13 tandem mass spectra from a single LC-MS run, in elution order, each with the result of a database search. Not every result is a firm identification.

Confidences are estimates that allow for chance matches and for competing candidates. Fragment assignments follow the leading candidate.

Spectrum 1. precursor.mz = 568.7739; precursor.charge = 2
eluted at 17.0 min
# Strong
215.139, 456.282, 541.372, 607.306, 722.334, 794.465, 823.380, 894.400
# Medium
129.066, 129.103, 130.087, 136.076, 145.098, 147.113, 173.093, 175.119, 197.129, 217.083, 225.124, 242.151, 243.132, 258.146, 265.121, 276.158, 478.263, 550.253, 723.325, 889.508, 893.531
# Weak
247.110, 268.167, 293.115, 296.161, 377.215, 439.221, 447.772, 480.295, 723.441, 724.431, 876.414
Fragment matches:
175.119 → y1 +R
377.215 → y3 +TT
478.263 → y4 +T
607.306 → y5 +E
722.334 → y6 +D
823.380 → y7 +T
243.132 → b2 +EL
876.414 → y8-H2O
225.124 → b2-H2O
296.161 → b3-H2O
215.139 → a2
145.098 → internal AT-CO
173.093 → internal AT
217.083 → internal TD
Top candidate: ELATDETTTR
Reliability: 99%
Probably mixed in: AGLVASRPHVK/2 at m/z 567.84, with b2 129.066, y1 147.113, b3 242.151, y4 480.295, y7 794.465, b9 889.508, y8 893.531

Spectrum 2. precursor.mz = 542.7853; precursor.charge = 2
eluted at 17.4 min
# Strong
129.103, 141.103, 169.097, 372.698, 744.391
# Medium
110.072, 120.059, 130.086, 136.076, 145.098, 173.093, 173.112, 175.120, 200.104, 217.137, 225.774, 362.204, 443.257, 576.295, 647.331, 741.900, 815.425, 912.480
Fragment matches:
362.204 → y4
576.295 → y6 +VD
647.331 → y7 +A
744.391 → y8 +P
372.698 → y8 2+
815.425 → y9 +A
912.480 → y10 +P
173.093 → b2 +TA
129.103 → y1-H2O
130.086 → y1-NH3
145.098 → a2
141.103 → internal AP-CO
169.097 → internal AP
Top candidate: TAPAPAVDGSAK
Reliability: 99%

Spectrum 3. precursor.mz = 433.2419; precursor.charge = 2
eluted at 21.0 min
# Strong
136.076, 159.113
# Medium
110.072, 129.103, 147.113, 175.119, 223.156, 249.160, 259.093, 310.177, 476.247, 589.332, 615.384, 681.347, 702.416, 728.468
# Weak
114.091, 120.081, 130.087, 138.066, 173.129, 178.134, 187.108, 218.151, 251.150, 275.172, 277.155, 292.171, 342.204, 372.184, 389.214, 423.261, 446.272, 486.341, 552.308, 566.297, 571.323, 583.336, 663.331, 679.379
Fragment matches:
147.113 → y1 +K
218.151 → y2 +A
275.172 → y3 +G
389.214 → y4 +N
476.247 → y5 +S
589.332 → y6 +L
702.416 → y7 +L
277.155 → b2 +YL
129.103 → y1-H2O
130.087 → y1-NH3
571.323 → y6-H2O
249.160 → a2
136.076 → imm(Y)
Top candidate: YLLSNGAK
Reliability: 99%

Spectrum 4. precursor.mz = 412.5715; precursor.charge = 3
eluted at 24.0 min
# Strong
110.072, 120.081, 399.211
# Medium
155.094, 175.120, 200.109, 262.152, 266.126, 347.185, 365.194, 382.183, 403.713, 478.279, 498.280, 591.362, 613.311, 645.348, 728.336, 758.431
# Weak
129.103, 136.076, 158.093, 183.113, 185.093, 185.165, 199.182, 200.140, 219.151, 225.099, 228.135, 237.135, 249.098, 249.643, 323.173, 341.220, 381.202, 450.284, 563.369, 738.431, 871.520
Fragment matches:
175.120 → y1 +R
262.152 → y2 +S
399.211 → y3 +H
200.109 → y3 2+
498.280 → y4 +V
249.643 → y4 2+
645.348 → y5 +F
758.431 → y6 +I
871.520 → y7 +L
266.126 → b2 +HQ
365.194 → b3 +V
478.279 → b4 +L
591.362 → b5 +I
738.431 → b6 +F
158.093 → y1-NH3
381.202 → y3-H2O
382.183 → y3-NH3
249.098 → b2-NH3
347.185 → b3-H2O
450.284 → a4
563.369 → a5
200.140 → internal QV-CO
225.099 → internal HS
228.135 → internal QV
237.135 → internal VH
341.220 → internal QVL
110.072 → imm(H)
120.081 → imm(F)
Top candidate: HQVLIFVHSR
Reliability: 99%

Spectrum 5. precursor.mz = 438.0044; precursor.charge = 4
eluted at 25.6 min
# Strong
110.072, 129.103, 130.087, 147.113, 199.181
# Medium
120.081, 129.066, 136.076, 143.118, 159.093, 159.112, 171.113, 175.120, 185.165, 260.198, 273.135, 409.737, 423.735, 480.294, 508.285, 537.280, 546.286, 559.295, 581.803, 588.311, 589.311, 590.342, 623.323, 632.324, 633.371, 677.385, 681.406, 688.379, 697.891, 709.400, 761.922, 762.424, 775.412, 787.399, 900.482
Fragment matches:
147.113 → y1 +K
260.198 → y2 +L
677.385 → y7
633.371 → y12 2+
697.891 → y13 2+ +E
761.922 → y15 2+ +GA
508.285 → y15 3+
409.737 → y16 4+ +L
129.103 → y1-H2O
130.087 → y1-NH3
199.181 → a2
129.066 → internal GA
143.118 → internal LG-CO
171.113 → internal LG
110.072 → imm(H)
762.424 → y15 2+ isotope
Top candidate: LLGAEVRPVHSGTATLK
Reliability: 90%

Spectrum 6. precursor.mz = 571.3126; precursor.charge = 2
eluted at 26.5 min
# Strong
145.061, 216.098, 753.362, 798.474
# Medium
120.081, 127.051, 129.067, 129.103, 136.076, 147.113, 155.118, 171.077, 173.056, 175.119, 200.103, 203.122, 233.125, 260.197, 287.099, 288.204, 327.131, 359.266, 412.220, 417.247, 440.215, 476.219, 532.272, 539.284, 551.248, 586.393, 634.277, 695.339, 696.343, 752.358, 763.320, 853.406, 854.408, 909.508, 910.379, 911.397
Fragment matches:
147.113 → y1 +K
260.197 → y2 +I
359.266 → y3 +V
586.393 → y5 +NI
798.474 → y7 +PD
145.061 → b2 +SG
216.098 → b3 +A
129.103 → y1-H2O
909.508 → y8-NH3
127.051 → b2-H2O
327.131 → b4-NH3
440.215 → internal PDNI
539.284 → internal PDNIV
Top candidate: SGAQPDNIVIK
Reliability: 99%

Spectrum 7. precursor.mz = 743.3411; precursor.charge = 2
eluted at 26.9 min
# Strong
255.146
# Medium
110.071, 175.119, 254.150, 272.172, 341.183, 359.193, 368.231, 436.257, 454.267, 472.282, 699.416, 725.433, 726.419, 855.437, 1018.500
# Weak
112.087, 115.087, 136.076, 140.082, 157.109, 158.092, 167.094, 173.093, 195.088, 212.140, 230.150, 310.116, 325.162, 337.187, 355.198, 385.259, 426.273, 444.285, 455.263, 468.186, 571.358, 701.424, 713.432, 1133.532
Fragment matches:
175.119 → y1 +R
855.437 → y7
1018.500 → y8 +Y
1133.532 → y9 +D
468.186 → b5
157.109 → y1-H2O
158.092 → y1-NH3
110.071 → imm(H)
112.087 → imm(R-NH3)
136.076 → imm(Y)
Top candidate: SAGHDYPYSIGYR
Reliability: 90%

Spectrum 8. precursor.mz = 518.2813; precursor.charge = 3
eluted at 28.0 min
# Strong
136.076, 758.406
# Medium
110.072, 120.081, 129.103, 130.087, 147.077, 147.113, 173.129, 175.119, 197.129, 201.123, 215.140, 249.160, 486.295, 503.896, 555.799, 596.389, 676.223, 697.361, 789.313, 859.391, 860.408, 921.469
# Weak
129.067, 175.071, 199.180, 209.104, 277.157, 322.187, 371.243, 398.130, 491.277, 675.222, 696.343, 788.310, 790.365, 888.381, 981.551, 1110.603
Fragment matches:
175.119 → y1 +R
371.243 → y3 +PV
596.389 → y5 +PK
981.551 → y9
491.277 → y9 2+
1110.603 → y10 +E
555.799 → y10 2+
215.140 → a2
Top candidate: EITVEGNDVPKPVR
Reliability: 90%

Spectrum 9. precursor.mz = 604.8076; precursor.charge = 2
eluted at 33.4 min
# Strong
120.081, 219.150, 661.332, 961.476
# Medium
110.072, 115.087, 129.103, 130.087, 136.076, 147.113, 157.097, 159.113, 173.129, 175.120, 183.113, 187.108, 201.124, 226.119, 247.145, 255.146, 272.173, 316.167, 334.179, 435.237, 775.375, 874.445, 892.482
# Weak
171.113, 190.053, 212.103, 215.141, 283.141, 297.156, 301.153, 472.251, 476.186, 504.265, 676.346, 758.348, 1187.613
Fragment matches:
147.113 → y1 +K
201.124 → b2 +LS
129.103 → y1-H2O
130.087 → y1-NH3
183.113 → b2-H2O
173.129 → a2
Top candidate: LSETLEM(ox)LEK
Reliability: 60%

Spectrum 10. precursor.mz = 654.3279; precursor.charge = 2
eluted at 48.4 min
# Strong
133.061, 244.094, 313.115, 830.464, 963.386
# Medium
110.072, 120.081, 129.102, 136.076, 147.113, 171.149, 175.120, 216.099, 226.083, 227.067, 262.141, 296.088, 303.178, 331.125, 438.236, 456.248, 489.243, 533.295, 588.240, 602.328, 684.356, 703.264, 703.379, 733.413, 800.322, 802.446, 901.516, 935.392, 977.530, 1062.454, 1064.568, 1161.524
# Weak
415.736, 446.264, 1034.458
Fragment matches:
147.113 → y1 +K
262.141 → y2 +D
446.264 → y4 +AI
533.295 → y5 +S
733.413 → y7 +SL
830.464 → y8 +P
415.736 → y8 2+
977.530 → y9 +F
1064.568 → y10 +S
244.094 → b2 +DQ
331.125 → b3 +S
129.102 → y1-H2O
226.083 → b2-H2O
227.067 → b2-NH3
313.115 → b3-H2O
216.099 → a2
456.248 → internal PSLSA
120.081 → imm(F)
Top candidate: DQSFPSLSAIDK
Reliability: 99%

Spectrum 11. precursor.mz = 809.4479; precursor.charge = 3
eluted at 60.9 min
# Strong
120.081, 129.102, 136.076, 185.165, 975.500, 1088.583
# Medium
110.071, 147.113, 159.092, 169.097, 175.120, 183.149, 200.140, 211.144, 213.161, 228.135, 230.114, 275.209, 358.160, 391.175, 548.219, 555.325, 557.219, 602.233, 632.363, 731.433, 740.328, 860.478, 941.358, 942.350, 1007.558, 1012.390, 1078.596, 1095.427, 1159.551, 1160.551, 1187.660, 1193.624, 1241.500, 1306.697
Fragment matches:
175.120 → y1 +R
1007.558 → y8
1078.596 → y9 +A
1193.624 → y10 +D
1306.697 → y11 +L
555.325 → b5
136.076 → imm(Y)
Top candidate: VNNKVPGLGLQLDASELNLLYR
Reliability: 90%

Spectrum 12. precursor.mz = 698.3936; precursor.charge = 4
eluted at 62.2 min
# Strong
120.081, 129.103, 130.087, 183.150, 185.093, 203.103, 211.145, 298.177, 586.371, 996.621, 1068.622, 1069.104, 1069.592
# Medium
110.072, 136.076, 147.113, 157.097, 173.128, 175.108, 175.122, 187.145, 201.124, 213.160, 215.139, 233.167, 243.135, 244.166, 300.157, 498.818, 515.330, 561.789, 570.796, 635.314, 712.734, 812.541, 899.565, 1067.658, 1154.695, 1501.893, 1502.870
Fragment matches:
175.122 → y1 +R
515.330 → y4 +QVL
586.371 → y5 +A
812.541 → y7 +LL
899.565 → y8 +S
996.621 → y9 +P
498.818 → y9 2+
1067.658 → y10 +A
1154.695 → y11 +S
1501.893 → y14 +PHL
712.734 → y20 3+
203.103 → b2 +TT
185.093 → b2-H2O
298.177 → b3-H2O
175.108 → a2
173.128 → internal LS-CO
183.150 → internal PL-CO
187.145 → internal TI-CO
201.124 → internal LS
211.145 → internal PL
213.160 → internal VL
215.139 → internal TI
243.135 → internal IE
635.314 → internal PTEGHL
110.072 → imm(H)
Top candidate: TTIEPLPTEGHLPHLSAPSLLAQVLR
Reliability: 90%

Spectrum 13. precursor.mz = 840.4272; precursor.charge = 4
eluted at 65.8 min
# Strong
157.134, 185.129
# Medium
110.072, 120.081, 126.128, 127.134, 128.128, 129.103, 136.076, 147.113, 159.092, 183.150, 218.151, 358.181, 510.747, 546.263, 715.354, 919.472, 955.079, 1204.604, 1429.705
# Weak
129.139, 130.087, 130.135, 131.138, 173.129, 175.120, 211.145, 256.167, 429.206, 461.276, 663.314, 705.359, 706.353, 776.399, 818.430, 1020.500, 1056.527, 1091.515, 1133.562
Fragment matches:
147.113 → y1 +K
218.151 → y2 +A
461.276 → y5 +GSV
818.430 → y8 +LED
919.472 → y9 +T
1056.527 → y10 +H
1429.705 → y13 +PFE
715.354 → y13 2+
185.129 → b2 +AI
256.167 → b3 +A
129.103 → y1-H2O
130.087 → y1-NH3
706.353 → y13-H2O 2+
157.134 → a2
183.150 → internal PI-CO
211.145 → internal PI
358.181 → internal PIM(ox)
663.314 → internal PHLAED
110.072 → imm(H)
120.081 → imm(F)
159.092 → imm(W)
Top candidate: AIAPIM(ox)PHLAEDIWQNLPFEHTLEDGSVAK
Reliability: 90%

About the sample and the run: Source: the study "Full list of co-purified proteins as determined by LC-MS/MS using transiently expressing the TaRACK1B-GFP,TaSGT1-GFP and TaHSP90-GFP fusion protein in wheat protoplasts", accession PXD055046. The sample material stems from Triticum aestivum. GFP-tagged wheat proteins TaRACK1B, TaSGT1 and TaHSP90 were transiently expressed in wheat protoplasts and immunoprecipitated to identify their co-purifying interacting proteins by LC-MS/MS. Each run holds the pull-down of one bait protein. Sample conditions: material: protoplasts; genotype: transient expression of TaSGT1-GFP; treatment: bait TaSGT1-GFP; time: 16 h after transfection; extract: immunoprecipitation eluate. Cleaved with trypsin. Fragmentation was carried out by HCD.